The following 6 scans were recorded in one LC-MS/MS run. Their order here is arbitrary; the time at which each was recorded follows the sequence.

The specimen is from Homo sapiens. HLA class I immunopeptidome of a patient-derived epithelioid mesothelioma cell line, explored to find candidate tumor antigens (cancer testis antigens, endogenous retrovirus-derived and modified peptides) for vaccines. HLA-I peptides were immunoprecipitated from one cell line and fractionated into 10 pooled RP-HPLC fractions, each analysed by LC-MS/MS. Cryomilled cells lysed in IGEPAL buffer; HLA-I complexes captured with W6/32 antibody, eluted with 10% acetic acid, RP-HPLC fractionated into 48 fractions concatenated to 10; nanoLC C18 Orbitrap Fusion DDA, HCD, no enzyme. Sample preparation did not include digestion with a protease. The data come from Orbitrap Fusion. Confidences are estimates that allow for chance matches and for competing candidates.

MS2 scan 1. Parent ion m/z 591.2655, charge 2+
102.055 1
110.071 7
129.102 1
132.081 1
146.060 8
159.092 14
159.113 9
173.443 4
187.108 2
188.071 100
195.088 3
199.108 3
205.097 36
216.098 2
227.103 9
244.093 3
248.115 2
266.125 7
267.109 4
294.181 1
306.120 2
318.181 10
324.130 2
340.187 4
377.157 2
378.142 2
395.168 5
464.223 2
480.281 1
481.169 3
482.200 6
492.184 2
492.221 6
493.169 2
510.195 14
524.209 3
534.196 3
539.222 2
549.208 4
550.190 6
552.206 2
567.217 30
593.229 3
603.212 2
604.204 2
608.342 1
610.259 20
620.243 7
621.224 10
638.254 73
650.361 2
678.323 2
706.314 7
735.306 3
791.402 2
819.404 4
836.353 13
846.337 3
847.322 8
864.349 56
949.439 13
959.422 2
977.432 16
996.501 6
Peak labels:
- y1 +W, 205.097
- y2 +L, 318.181
- b2 +NE, 244.093
- b4 +EH, 510.195
- b5 +G, 567.217
- b6 +A, 638.254
- b7 +P, 735.306
- b8 +E, 864.349
- b9 +L, 977.432
- b4-H2O, 492.184
- b4-NH3, 493.169
- b5-H2O, 549.208
- b5-NH3, 550.190
- b6-H2O, 620.243
- b6-NH3, 621.224
- b8-H2O, 846.337
- b8-NH3, 847.322
- b9-H2O, 959.422
- a2, 216.098
- a4, 482.200
- a5, 539.222
- a6, 610.259
- a8, 836.353
- a9, 949.439
- int HG, 195.088
- int PE-CO, 199.108
- int PE, 227.103
- int HGA, 266.125
- int EH, 267.109
- int EHG-H2O, 306.120
- int EHG, 324.130
- int PEL, 340.187
- int EHGA, 395.168
- imm E, 102.055
- imm H, 110.071
- imm W, 159.092
Putative peptide: NEEHGAPELW - confident, 99%
Recorded at 52.4 min

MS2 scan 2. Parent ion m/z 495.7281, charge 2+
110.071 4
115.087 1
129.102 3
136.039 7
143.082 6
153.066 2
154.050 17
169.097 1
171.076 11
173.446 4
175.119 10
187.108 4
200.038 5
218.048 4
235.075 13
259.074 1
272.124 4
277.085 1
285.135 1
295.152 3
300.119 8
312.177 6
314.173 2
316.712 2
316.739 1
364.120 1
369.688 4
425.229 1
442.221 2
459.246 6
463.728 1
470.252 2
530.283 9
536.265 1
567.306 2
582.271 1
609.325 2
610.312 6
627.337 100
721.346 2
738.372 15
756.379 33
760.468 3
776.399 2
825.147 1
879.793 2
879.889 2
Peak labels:
- y1 +R, 175.119
- y2 +H, 312.177
- y3 +F, 459.246
- y4 +A, 530.283
- y5 +P, 627.337
- y5^2, 314.173
- y6 +E, 756.379
- b2 +SM[+15.9949], 235.075
- b3 +E, 364.120
- y2-NH3, 295.152
- y3-NH3, 442.221
- y5-NH3, 610.312
- y6-H2O, 738.372
- y6-H2O^2, 369.688
- b2-CH4SO, 171.076
- b3-CH4SO, 300.119
- p-CH4SO^2, 463.728
- int PA, 169.097
- int M[+15.9949]E-H2O, 259.074
- int M[+15.9949]E, 277.085
- int FH, 285.135
- imm H, 110.071
Putative peptide: SM[+15.9949]EPAFHR - confident, 99%
Recorded at 21.9 min

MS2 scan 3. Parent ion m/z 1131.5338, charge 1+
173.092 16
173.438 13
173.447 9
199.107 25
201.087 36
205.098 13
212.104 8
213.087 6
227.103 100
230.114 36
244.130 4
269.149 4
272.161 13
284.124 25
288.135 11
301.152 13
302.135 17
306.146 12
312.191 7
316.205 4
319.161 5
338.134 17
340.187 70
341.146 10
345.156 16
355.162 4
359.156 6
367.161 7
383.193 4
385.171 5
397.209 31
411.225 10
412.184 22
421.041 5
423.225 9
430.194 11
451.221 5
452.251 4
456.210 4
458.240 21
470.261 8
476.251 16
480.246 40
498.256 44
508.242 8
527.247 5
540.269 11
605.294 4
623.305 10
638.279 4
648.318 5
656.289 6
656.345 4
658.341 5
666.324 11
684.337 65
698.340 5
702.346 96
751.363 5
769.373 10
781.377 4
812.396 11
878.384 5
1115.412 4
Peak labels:
- y1 +W, 205.098
- y2 +T, 306.146
- y4 +LG, 476.251
- y5 +E, 605.294
- y6 +P, 702.346
- b2 +AE, 201.087
- b3 +T, 302.135
- b4 +Q, 430.194
- b5 +P, 527.247
- b6 +E, 656.289
- b7 +L, 769.373
- y2-H2O, 288.135
- y3-H2O, 345.156
- y4-H2O, 458.240
- y6-H2O, 684.337
- y7-H2O, 812.396
- b6-H2O, 638.279
- b7-H2O, 751.363
- a2, 173.092
- int LGT, 272.161
- int PEL, 340.187
- int ETQ-H2O, 341.146
- int QPE, 355.162
- int ETQ, 359.156
- int PELG, 397.209
- int ETQP, 456.210
- int PELGT, 498.256
Putative peptide: AETQPELGTW - confident, 99%
Recorded at 68.7 min

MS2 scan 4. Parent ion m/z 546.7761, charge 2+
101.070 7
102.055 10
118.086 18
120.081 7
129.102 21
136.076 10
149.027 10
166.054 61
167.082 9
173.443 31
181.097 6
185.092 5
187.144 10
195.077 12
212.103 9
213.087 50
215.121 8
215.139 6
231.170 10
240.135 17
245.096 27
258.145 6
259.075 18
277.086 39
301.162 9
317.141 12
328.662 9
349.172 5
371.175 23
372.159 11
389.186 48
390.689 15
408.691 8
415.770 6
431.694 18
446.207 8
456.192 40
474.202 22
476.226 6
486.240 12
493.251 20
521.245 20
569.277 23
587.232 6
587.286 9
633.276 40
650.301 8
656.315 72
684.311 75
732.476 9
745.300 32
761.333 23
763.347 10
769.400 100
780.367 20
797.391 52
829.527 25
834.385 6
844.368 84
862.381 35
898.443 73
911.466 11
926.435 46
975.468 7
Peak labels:
- y1 +V, 118.086
- y2 +L, 231.170
- b2 +KE, 258.145
- b3 +M, 389.186
- b4 +P, 486.240
- b5 +M[+15.9949], 633.276
- b5^2, 317.141
- b6 +Q, 761.333
- b7 +T, 862.381
- b7^2, 431.694
- b8 +L, 975.468
- b2-H2O, 240.135
- b3-H2O, 371.175
- b3-NH3, 372.159
- b5-CH4SO, 569.277
- b7-H2O, 844.368
- b8-CH4SO, 911.466
- a7, 834.385
- int PM[+15.9949]QT, 474.202
- int PM[+15.9949]QTL, 587.286
- imm Q, 101.070
- imm E, 102.055
Putative peptide: KEMPM[+15.9949]QTLV - confident, 99%
Probably mixed in: SGRGYYLEM[+15.9949] (2+), giving y1 166.054, b3 301.162, b5 521.245, b6 684.311, b7 797.391, b8 926.435
Recorded at 35.3 min

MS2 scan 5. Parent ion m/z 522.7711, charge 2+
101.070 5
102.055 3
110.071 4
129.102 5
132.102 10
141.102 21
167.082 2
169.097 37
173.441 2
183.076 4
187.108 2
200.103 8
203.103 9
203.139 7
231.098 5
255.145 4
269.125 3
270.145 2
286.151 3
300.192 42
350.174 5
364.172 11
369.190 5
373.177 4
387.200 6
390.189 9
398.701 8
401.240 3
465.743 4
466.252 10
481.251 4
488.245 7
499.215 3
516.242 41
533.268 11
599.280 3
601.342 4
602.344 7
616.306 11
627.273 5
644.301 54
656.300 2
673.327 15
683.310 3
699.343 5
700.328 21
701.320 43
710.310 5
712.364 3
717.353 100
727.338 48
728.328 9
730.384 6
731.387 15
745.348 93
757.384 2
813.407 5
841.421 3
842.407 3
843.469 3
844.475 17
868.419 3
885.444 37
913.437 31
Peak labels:
- y1 +L, 132.102
- y2 +A, 203.139
- y3 +P, 300.192
- y4 +T, 401.240
- b2 +RE, 286.151
- b3 +T, 387.200
- b4 +E, 516.242
- b5 +Q, 644.301
- b6 +T, 745.348
- b6^2, 373.177
- b7 +P, 842.407
- b8 +A, 913.437
- b2-NH3, 269.125
- b3-H2O, 369.190
- b4-NH3, 499.215
- b5-NH3, 627.273
- b6-H2O, 727.338
- b6-NH3, 728.328
- b6-H2O^2, 364.172
- a4, 488.245
- a5, 616.306
- a6, 717.353
- a8, 885.444
- int PA-CO, 141.102
- int PA, 169.097
- int ET-CO, 203.103
- int ET, 231.098
- int TPA, 270.145
- imm Q, 101.070
- imm E, 102.055
Putative peptide: RETEQTPAL - confident, 99%
Recorded at 29.3 min

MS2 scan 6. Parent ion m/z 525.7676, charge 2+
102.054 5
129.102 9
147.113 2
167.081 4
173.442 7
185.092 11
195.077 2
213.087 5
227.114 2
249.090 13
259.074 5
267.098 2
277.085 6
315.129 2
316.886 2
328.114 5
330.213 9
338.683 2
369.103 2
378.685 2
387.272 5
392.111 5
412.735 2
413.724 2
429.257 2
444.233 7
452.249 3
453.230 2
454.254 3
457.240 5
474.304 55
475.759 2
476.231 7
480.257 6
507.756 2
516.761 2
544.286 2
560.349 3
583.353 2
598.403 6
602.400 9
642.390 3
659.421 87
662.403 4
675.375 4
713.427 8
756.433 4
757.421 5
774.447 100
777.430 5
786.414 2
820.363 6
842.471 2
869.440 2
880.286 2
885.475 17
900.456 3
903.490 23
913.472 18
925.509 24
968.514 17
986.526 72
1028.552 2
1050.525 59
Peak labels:
- y3 +RLV, 387.272
- y4 +S, 474.304
- y5 +K, 602.400
- y6 +G, 659.421
- y6^2, 330.213
- y7 +D, 774.447
- y8 +E, 903.490
- y8^2, 452.249
- b2 +M[+15.9949]E, 277.085
- b3 +D, 392.111
- b7, 820.363
- y6-NH3, 642.390
- y7-H2O, 756.433
- y7-NH3, 757.421
- y8-H2O, 885.475
- b2-CH4SO, 213.087
- b2-H2O, 259.074
- b3-CH4SO, 328.114
- a2, 249.090
- p-H2O^2, 516.761
- p, 1050.525
- int GKSR, 429.257
- imm E, 102.054
Putative peptide: M[+15.9949]EDGKSRLV - confident, 99%
Recorded at 21.2 min